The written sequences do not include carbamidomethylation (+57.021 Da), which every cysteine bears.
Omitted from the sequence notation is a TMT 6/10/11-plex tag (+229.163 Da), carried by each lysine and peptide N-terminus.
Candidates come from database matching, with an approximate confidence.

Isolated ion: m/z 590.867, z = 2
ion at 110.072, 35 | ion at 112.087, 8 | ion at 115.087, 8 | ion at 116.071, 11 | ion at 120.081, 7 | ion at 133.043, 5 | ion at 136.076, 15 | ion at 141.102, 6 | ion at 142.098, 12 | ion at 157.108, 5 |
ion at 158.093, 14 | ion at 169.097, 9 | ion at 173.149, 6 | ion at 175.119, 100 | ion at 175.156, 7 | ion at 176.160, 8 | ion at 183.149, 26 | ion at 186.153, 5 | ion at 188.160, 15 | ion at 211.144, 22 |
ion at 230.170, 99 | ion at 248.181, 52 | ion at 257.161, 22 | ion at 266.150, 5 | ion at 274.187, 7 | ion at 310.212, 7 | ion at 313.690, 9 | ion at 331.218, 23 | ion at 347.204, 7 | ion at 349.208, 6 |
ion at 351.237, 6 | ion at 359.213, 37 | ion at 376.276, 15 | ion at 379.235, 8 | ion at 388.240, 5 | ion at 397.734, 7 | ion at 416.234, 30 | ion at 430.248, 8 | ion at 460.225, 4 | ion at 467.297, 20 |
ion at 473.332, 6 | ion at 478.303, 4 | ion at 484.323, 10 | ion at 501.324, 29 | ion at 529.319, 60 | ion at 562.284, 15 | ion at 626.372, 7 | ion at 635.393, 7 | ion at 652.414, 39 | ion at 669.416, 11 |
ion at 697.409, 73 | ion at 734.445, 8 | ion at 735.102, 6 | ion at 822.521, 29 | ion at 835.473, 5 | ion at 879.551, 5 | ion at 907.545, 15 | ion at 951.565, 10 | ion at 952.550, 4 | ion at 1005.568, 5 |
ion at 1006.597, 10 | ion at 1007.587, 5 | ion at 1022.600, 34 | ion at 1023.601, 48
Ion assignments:
y1 +R 175.12
y2 +V 274.19
y4 +PI 484.32
y6 +PA 652.41
y8 +GL 822.52
b1 +E 359.21
b2 +G 416.23
b3 +L 529.32
b4 +P 626.37
b5 +A 697.41
b7 +PI 907.55
y1-H2O 157.11
y1-NH3 158.09
y2-NH3 257.16
y4-NH3 467.30
y6-NH3 635.39
a1 331.22
a2 388.24
a3 501.32
a5 669.42
a7 879.55
internal PA-CO 141.10
internal PA 169.10
internal LP-CO 183.15
internal LP 211.14
internal PAP 266.15
internal PIV 310.21
internal LPAP 379.24
internal PAPIV 478.30
Imm-R-NH3 112.09
intact tag 230.17
Candidate: EGLPAPIVR
Estimated probability: 99%
Mods: only the fixed ones; Cleavages seen: 7 of 8; Protein: Ig-like domain-containing protein (A0A3Q1M3L6); Precursor neutral mass: 1179.719 Da; Specificity: one end was not made by the enzyme; Residues the ladder does not order: P6-I7

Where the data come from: In terms of species, the sample is from Bos taurus. Naturally occurring bovine mastitis was studied by quantifying milk and serum proteome changes in healthy cows, cows with subclinical mastitis and cows with clinical mastitis. Samples from individual cows were TMT sixplex labelled together with a pooled internal standard and analysed by shotgun LC-MS/MS; these runs are the serum sets. Conditions of this sample: material: serum. Protease: trypsin. Mass spectrometer used: Q Exactive.